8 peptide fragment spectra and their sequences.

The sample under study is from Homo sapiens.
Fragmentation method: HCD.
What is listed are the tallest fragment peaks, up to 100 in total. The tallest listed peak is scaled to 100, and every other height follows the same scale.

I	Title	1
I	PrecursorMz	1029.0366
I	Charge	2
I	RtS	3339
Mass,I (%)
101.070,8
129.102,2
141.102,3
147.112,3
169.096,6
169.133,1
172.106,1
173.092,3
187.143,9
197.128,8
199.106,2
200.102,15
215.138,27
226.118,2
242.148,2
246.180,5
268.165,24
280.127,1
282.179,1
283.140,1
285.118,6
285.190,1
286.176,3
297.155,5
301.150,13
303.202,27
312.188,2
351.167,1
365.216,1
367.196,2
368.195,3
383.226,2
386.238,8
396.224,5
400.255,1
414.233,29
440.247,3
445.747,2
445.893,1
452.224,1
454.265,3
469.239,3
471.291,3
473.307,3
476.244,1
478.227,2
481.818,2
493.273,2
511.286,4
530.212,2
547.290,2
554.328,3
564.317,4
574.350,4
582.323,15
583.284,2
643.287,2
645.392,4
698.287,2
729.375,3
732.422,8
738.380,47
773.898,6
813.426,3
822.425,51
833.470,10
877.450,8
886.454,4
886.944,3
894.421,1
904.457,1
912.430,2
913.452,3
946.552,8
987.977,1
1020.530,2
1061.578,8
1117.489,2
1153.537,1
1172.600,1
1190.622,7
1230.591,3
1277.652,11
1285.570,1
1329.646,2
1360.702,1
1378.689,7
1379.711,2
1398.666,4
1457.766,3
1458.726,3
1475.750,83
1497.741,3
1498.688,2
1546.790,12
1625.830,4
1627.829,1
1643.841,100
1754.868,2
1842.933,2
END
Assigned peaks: {"1643.841": "y16", "1475.750": "y14", "822.425": "y16²⁺", "738.380": "y14²⁺", "414.233": "b4", "215.138": "b2", "268.165": "b3-H2O", "582.323": "b6", "200.102": "AQ internal", "301.150": "TAQ internal", "1546.790": "y15", "1277.652": "y12", "833.470": "y8", "187.143": "a2", "197.128": "b2-H2O", "877.450": "y17-H2O²⁺", "1061.578": "y10", "101.070": "imm(Q)", "732.422": "y7", "386.238": "a4", "946.552": "y9", "1378.689": "y13", "1190.622": "y11", "169.096": "PA internal", "773.898": "y15²⁺", "297.155": "AQP internal", "396.224": "b4-H2O", "246.180": "y2", "886.454": "y17²⁺", "511.286": "b5", "645.392": "y6", "1625.830": "y16-H2O", "574.350": "y5", "564.317": "b6-H2O", "813.426": "y16-H2O²⁺", "173.092": "TA internal", "286.176": "b3", "147.112": "y1", "473.307": "y4", "913.452": "y18-NH3²⁺", "1458.726": "y14-NH3", "554.328": "a6", "729.375": "y14-H2O²⁺", "141.102": "PA-CO internal", "1754.868": "y17-NH3", "1020.530": "prec-NH3²⁺", "226.118": "QP internal", "1842.933": "y18", "643.287": "PTSEDL internal", "367.196": "PAPT internal", "493.273": "b5-H2O", "129.102": "y1-H2O", "199.106": "PT internal", "283.140": "TAQ-H2O internal", "1360.702": "y13-H2O", "1172.600": "y11-H2O", "172.106": "AQ-CO internal"}
Candidates, best first:
#1 LTAQPAPTSEDLTSATNIVK, 99%
Mods: none; Organism: Homo sapiens; Precursor neutral mass: 2056.059 Da; Residues whose order the peaks leave open: L1-T2, N17-I18

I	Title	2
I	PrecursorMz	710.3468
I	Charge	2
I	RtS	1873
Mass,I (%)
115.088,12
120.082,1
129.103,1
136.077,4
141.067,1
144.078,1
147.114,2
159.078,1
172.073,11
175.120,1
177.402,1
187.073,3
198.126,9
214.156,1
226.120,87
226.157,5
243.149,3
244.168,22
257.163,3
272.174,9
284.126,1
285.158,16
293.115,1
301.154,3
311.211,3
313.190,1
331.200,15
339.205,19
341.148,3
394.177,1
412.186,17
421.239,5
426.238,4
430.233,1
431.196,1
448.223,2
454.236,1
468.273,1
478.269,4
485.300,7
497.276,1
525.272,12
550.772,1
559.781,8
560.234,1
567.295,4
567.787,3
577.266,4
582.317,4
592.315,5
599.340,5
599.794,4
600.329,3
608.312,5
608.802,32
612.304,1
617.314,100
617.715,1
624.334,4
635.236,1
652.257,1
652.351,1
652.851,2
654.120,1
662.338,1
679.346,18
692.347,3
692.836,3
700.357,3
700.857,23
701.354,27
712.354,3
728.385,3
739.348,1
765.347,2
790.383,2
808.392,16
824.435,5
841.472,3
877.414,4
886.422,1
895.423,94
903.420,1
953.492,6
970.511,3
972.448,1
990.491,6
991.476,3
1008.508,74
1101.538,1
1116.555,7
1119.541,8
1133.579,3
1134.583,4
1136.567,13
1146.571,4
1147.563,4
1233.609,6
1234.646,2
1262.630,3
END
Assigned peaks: {"617.314": "y11²⁺", "895.423": "y8", "226.120": "PQ internal", "1008.508": "y9", "608.802": "y11-NH3²⁺", "244.168": "y2", "339.205": "PQI internal", "679.346": "y6", "412.186": "b4", "808.392": "y7", "331.200": "y3", "1136.567": "y10", "525.272": "b5", "198.126": "PQ-CO internal", "559.781": "y10-H2O²⁺", "1119.541": "y10-NH3", "990.491": "y9-H2O", "608.312": "y11-H2O²⁺", "226.157": "y2-H2O", "592.315": "y5", "426.238": "PQIS internal", "478.269": "y4", "877.414": "y8-H2O", "341.148": "DPQ internal", "991.476": "y9-NH3", "187.073": "b2", "147.114": "y1", "790.383": "y7-H2O", "159.078": "a2", "129.103": "y1-H2O", "497.276": "a5", "313.190": "y3-H2O", "454.236": "DPQI internal", "612.304": "b6", "284.126": "b3", "120.082": "imm(F)", "394.177": "b4-H2O"}
Candidates, best first:
#1 ADPQISESNFSPK, 99%
Mods: none; Organism: Homo sapiens; Precursor neutral mass: 1418.679 Da; Residues whose order the peaks leave open: A1-D2
Looks chimeric with: NGLYEIENGRPR/2 at m/z 709.37, with b2 172.073, y1 175.120, y2 272.174, b3 285.158, b4 448.223, y4 485.300, b5 577.266, y5 599.340, y6 728.385, y7 841.472, y8 970.511, y9 1133.579

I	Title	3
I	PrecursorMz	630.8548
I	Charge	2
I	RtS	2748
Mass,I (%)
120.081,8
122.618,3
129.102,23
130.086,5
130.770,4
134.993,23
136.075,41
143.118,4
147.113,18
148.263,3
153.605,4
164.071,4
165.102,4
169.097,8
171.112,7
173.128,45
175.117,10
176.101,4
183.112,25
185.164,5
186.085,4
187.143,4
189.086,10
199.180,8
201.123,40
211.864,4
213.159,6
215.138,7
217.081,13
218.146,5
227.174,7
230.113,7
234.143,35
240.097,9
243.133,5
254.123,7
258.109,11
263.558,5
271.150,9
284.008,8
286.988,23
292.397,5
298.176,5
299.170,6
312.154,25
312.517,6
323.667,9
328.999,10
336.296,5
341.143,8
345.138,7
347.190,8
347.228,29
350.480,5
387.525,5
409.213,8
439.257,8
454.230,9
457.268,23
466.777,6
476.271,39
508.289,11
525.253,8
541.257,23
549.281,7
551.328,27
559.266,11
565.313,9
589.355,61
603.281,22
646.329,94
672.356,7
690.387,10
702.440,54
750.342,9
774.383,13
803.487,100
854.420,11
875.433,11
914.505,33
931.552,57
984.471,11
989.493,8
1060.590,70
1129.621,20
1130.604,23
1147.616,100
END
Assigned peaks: {"803.487": "y7", "1147.616": "y10", "1060.590": "y9", "589.355": "y5", "931.552": "y8", "702.440": "y6", "173.128": "a2", "201.123": "b2", "476.271": "y4", "234.143": "y2", "347.228": "y3", "312.154": "b3-H2O", "183.112": "b2-H2O", "541.257": "b5-H2O", "129.102": "y1-H2O", "457.268": "y8-H2O²⁺", "147.113": "y1", "217.081": "SE internal", "258.109": "EQ internal", "559.266": "b5", "189.086": "SE-CO internal", "565.313": "y10-H2O²⁺", "240.097": "EQ-H2O internal", "199.180": "LL-CO internal", "227.174": "LL internal", "230.113": "QT internal", "345.138": "SEQ internal", "215.138": "TL internal", "672.356": "b6", "130.086": "y1-NH3", "243.133": "LE internal", "187.143": "TL-CO internal"}
Candidates, best first:
#1 ISEQTLLELSK, 99%
Mods: none; Organism: Homo sapiens; Precursor neutral mass: 1259.695 Da; Residues whose order the peaks leave open: none

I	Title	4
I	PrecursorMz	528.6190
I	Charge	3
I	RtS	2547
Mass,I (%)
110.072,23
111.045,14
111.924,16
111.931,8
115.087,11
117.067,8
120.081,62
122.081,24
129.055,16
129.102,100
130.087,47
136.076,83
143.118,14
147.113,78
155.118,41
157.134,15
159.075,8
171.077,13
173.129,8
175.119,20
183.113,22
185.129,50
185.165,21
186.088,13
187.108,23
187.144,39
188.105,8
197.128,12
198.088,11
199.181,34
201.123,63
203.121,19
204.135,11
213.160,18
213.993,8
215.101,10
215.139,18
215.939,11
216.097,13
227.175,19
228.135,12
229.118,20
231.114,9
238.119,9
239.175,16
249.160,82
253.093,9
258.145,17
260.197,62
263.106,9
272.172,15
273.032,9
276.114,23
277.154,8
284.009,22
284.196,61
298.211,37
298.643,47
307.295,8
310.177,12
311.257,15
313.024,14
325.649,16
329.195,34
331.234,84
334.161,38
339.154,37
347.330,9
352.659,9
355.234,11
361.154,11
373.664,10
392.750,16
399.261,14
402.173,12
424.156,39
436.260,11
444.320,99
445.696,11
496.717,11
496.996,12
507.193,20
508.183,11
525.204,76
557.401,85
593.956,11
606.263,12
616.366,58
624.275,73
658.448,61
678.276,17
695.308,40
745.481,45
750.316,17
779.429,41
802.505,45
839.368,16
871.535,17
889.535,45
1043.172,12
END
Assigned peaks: {"129.102": "y1-H2O", "444.320": "y4", "557.401": "y5", "331.234": "y3", "147.113": "y1", "525.204": "b5", "624.275": "b6", "260.197": "y2", "658.448": "y6", "130.087": "y1-NH3", "745.481": "y7", "802.505": "y8", "889.535": "y9", "695.308": "b7", "424.156": "GNHD internal", "339.154": "b7-H2O²⁺", "298.211": "ILA internal", "110.072": "imm(H)", "507.193": "b5-H2O", "258.145": "VAS internal", "871.535": "y9-H2O", "678.276": "b7-NH3", "839.368": "b9", "392.750": "y8-H2O²⁺", "399.261": "TILA internal", "216.097": "ASG internal", "606.263": "b6-H2O", "436.260": "y9-H2O²⁺", "198.088": "ASG-H2O internal", "508.183": "b5-NH3", "263.106": "b5²⁺", "159.075": "b2"}
Candidates, best first:
#1 TGNHDVASGSTILALK, 99%
Mods: none; Organism: Homo sapiens; Precursor neutral mass: 1582.835 Da; Residues whose order the peaks leave open: T1-G2, N3-D5

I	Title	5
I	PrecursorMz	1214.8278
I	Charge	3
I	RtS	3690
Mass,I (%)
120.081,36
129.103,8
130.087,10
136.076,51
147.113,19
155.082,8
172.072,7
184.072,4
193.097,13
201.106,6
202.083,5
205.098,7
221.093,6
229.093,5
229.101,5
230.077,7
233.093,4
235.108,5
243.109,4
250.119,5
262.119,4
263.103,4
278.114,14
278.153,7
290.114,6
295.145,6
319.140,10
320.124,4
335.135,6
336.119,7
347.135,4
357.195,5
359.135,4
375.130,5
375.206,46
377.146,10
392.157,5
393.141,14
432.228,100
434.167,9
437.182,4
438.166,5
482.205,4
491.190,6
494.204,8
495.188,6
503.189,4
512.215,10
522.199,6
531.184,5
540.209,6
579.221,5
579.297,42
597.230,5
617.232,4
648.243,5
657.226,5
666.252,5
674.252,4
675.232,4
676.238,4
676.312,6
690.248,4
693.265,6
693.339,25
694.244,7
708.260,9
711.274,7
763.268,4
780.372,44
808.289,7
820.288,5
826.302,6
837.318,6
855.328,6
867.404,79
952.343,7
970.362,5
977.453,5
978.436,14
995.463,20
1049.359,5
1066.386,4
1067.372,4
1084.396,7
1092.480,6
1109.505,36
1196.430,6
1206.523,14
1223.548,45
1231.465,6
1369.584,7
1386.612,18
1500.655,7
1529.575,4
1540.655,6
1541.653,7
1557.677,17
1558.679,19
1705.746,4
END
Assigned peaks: {"432.228": "y4", "867.404": "y8", "136.076": "imm(Y)", "375.206": "y3", "1223.548": "y11", "780.372": "y7", "579.297": "y5", "1109.505": "y10", "120.081": "imm(F)", "693.339": "y6", "995.463": "y9", "147.113": "y1", "1558.679": "y14 M+1", "1386.612": "y12", "1557.677": "y14", "978.436": "y9-NH3", "278.114": "YN internal", "393.141": "b4", "193.097": "a2", "319.140": "FGN internal", "512.215": "a5", "377.146": "NDF internal", "130.087": "y1-NH3", "434.167": "FGND internal", "155.082": "GP internal", "129.103": "y1-H2O", "1369.584": "y12-NH3", "808.289": "b8-H2O", "172.072": "GN internal", "230.077": "ND internal", "336.119": "b3", "711.274": "b7", "1500.655": "y13", "952.343": "b10-H2O", "1541.653": "y14-NH3 M+1", "694.244": "b7-NH3", "205.098": "GF internal", "1084.396": "b11", "278.153": "y2", "201.106": "PM-CO internal", "693.265": "b7-H2O", "1540.655": "y14-NH3", "1231.465": "b12", "676.312": "y6-NH3", "826.302": "b8", "335.135": "GNY internal", "522.199": "b5-H2O", "221.093": "b2", "540.209": "b5", "235.108": "DF-CO internal", "229.101": "PM internal", "357.195": "y3-H2O", "250.119": "YN-CO internal", "597.230": "b6", "202.083": "SN internal", "375.130": "b4-H2O", "977.453": "y9-H2O", "392.157": "NYN internal", "229.093": "NN internal", "970.362": "b10", "579.221": "b6-H2O", "1066.386": "b11-H2O", "263.103": "DF internal", "184.072": "SN-H2O internal", "482.205": "FGNY internal", "262.119": "NF internal", "320.124": "N[Deamidated]GF internal", "243.109": "NQ internal", "1067.372": "b11-NH3"}
Candidates, best first:
#1 GYN[Deamidated]GFGNDGSNFGGGGSYNDFGNYNNQSSNFGPMK, 99%
Mods: deamidation on N3; Precursor neutral mass: 3641.462 Da; Residues whose order the peaks leave open: G1-Y2, G9-S10, G13-F21

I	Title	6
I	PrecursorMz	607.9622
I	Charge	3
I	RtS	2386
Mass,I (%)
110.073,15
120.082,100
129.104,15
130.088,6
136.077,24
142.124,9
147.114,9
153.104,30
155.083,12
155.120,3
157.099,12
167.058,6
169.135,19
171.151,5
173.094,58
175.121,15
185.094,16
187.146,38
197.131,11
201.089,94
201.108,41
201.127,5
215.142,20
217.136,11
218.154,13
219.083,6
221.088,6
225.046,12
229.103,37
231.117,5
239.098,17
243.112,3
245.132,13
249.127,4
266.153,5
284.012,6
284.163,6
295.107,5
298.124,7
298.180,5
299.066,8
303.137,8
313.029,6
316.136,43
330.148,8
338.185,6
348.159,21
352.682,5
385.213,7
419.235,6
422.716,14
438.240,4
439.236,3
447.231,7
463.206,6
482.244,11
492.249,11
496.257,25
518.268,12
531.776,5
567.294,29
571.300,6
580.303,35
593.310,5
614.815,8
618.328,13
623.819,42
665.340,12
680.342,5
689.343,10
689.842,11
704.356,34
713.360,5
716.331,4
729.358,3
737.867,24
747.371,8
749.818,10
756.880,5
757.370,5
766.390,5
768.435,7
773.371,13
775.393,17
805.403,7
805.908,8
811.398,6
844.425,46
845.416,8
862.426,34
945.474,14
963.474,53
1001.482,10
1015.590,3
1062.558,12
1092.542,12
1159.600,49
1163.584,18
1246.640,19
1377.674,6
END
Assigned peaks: {"120.082": "imm(F)", "201.089": "b2", "173.094": "a2", "963.474": "y9", "1159.600": "y11", "316.136": "PMS internal", "623.819": "y12²⁺", "201.108": "PM-CO internal", "229.103": "PM internal", "580.303": "y11²⁺", "862.426": "y8", "704.356": "y6", "567.294": "y5", "496.257": "y4", "737.867": "y14²⁺", "136.077": "imm(Y)", "348.159": "b3", "1246.640": "y12", "169.135": "PV-CO internal", "775.393": "y7", "185.094": "SP internal", "175.121": "y1", "110.073": "imm(H)", "945.474": "y9-H2O", "422.716": "y8-H2O²⁺", "245.132": "FP internal", "157.099": "SP-CO internal", "197.131": "PV internal", "689.842": "y13²⁺ M+1", "217.136": "FP-CO internal", "482.244": "y9²⁺", "492.249": "y14³⁺", "689.343": "y13²⁺", "614.815": "y12-H2O²⁺", "330.148": "b3-H2O", "385.213": "SPVT internal", "298.124": "PMS-H2O internal", "338.185": "y2", "811.398": "y15²⁺", "284.163": "SPV internal", "219.083": "MS internal", "571.300": "y11-H2O²⁺", "463.206": "FPMS internal", "1377.674": "y13", "352.682": "y6²⁺", "298.180": "PVT internal", "266.153": "SPV-H2O internal", "201.127": "VT internal", "593.310": "PVTSAH internal", "531.776": "y10²⁺", "439.236": "y3", "729.358": "y14-NH3²⁺"}
Candidates, best first:
#1 AEFPMSPVTSAHAGTYR, 99%
Mods: none; Precursor neutral mass: 1820.865 Da; Residues whose order the peaks leave open: A1-E2

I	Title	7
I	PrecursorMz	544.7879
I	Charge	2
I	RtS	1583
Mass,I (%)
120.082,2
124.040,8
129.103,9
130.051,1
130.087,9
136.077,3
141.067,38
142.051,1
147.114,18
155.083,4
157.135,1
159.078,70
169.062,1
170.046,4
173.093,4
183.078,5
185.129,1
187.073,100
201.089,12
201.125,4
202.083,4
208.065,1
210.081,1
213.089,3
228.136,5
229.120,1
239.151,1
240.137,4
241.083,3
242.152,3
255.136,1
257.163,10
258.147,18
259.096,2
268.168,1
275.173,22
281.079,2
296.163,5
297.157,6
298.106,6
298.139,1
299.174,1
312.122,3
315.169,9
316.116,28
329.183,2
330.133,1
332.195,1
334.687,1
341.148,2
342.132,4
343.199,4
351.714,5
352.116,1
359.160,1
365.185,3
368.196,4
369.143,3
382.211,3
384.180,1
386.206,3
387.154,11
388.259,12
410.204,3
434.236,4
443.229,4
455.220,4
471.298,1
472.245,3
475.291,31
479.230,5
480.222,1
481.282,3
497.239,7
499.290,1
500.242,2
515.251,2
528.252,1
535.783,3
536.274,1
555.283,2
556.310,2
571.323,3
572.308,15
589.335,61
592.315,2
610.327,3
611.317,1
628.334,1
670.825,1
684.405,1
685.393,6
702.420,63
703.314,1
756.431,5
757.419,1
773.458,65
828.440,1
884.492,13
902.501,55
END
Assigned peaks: {"187.073": "b2", "159.078": "a2", "773.458": "y7", "702.420": "y6", "589.335": "y5", "902.501": "y8", "475.291": "y4", "316.116": "b3", "275.173": "y2", "147.114": "y1", "258.147": "y2-NH3", "572.308": "y5-NH3", "884.492": "y8-H2O", "388.259": "y3", "201.089": "EA internal", "387.154": "b4", "257.163": "y2-H2O", "315.169": "LNS internal", "130.087": "y1-NH3", "129.103": "y1-H2O", "297.157": "LNS-H2O internal", "298.106": "b3-H2O", "685.393": "y6-NH3", "756.431": "y7-NH3", "351.714": "y6²⁺", "183.078": "EA-H2O internal", "228.136": "LN internal", "202.083": "NS internal", "343.199": "y6-NH3²⁺", "201.125": "SL internal", "173.093": "EA-CO internal", "443.229": "NSLQ internal", "386.206": "ALNS internal", "241.083": "EE-H2O internal", "571.323": "y5-H2O", "242.152": "LQ internal", "472.245": "a5", "312.122": "EEA-H2O internal", "535.783": "prec-H2O²⁺", "369.143": "b4-H2O", "500.242": "b5", "329.183": "SLQ internal", "259.096": "EE internal", "684.405": "y6-H2O", "299.174": "ALN internal", "157.135": "AL-CO internal", "359.160": "a4", "536.274": "prec-NH3²⁺", "169.062": "b2-H2O", "185.129": "AL internal", "330.133": "EEA internal"}
Candidates, best first:
#1 GEEALNSLQK, 99%
Mods: none; Organism: Homo sapiens; Precursor neutral mass: 1087.561 Da; Residues whose order the peaks leave open: G1-E2

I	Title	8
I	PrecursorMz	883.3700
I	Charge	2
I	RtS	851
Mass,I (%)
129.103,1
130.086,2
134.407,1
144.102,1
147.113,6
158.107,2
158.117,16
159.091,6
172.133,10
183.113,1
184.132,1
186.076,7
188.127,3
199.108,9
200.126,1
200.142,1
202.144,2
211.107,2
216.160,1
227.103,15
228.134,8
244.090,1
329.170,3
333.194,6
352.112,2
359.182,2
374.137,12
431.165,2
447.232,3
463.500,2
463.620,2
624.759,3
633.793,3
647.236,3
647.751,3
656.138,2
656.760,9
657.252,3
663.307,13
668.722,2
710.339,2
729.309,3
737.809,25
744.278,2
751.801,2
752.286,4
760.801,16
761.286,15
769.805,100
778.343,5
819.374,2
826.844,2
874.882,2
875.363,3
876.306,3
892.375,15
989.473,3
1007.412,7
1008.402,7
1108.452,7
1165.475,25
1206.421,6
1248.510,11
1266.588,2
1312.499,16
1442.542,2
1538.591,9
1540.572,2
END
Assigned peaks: {"769.805": "y13²⁺", "1165.475": "y10", "737.809": "y13-CH4SO²⁺", "1312.499": "y11", "760.801": "y13-H2O²⁺", "761.286": "y13-NH3²⁺", "227.103": "PE internal", "892.375": "y7", "663.307": "y5", "374.137": "PEM[Oxidation] internal", "1248.510": "y11-CH4SO", "199.108": "PE-CO internal", "656.760": "y11²⁺", "1538.591": "y13", "228.134": "b2", "1007.412": "y8", "1108.452": "y9", "159.091": "imm(W)", "147.113": "y1", "333.194": "y2", "778.343": "y6", "647.236": "PEM[Oxidation]GTD internal", "624.759": "y11-CH4SO²⁺", "447.232": "y3", "875.363": "y7-NH3", "647.751": "y11-H2O²⁺", "130.086": "y1-NH3", "826.844": "y14²⁺", "211.107": "b2-NH3", "129.103": "y1-H2O", "200.142": "a2"}
Candidates, best first:
#1 LNPEM[Oxidation]GTDNDSENWK, 99%
Mods: oxidation on M5; Organism: Homo sapiens; Precursor neutral mass: 1764.725 Da; Residues whose order the peaks leave open: P3-E4, S11-E12